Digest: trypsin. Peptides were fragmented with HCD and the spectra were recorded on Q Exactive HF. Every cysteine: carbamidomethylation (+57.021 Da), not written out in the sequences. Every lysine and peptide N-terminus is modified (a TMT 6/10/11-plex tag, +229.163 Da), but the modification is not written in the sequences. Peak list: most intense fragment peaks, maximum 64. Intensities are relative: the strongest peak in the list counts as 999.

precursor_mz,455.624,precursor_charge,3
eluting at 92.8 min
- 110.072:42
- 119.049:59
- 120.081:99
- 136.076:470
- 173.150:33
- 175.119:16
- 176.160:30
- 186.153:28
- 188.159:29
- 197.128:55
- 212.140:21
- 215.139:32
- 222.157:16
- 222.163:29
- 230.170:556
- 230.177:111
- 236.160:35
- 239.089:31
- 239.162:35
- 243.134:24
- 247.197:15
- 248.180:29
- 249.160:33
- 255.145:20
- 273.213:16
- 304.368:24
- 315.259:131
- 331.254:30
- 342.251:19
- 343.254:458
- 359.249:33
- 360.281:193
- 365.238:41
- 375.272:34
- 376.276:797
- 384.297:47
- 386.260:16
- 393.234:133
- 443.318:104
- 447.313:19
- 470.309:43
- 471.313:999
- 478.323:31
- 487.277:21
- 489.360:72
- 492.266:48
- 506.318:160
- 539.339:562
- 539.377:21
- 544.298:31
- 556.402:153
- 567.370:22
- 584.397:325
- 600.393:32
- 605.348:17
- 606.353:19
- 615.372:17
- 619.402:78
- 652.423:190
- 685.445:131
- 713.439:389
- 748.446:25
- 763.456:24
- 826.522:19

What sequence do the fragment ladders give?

The uncharged mass of the precursor at m/z 455.624 (3+) is 1363.850 Da.

Start at 19.018 (water plus a proton) and follow the y series from the C-terminus:
y1 376.276: +357.258 = K(+229.16)
y2 539.339: +163.063 = Y
y3 652.423: +113.084 = L/I
Gap from the last y ion to MH+: 712.43 = a gap that this step does not resolve

Beginning at a proton (1.007), read the b ions from the N-terminus:
b1 343.254: +342.247 = L/I with the terminal +229.16
b2 471.313: +128.059 = Q
b3 584.397: +113.084 = L/I
b4 713.439: +129.042 = E
b5 826.522: +113.083 = L/I
How far from the last b ion to MH+ minus water? 520.32 = tentatively K(+229.16) + Y, order unknown

Record: peptide LQLELYK, matched; mass 1363.848 Da, calculated. The masses do not tell L from I, so that choice is not read from the ladders.

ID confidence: 0.99
Ion assignments:
ion	m/z
Imm-Y	136.076
int LE-CO	215.139
tag ion	230.170
int LE	243.134
a1	315.259
b1	343.254
y1-NH3	359.249
y1	376.276
a2	443.318
b2	471.313
y2	539.339
a3	556.402
b3-NH3	567.370
b3	584.397
y3	652.423
a4	685.445
b4	713.439
y4-H2O	763.456
b5	826.522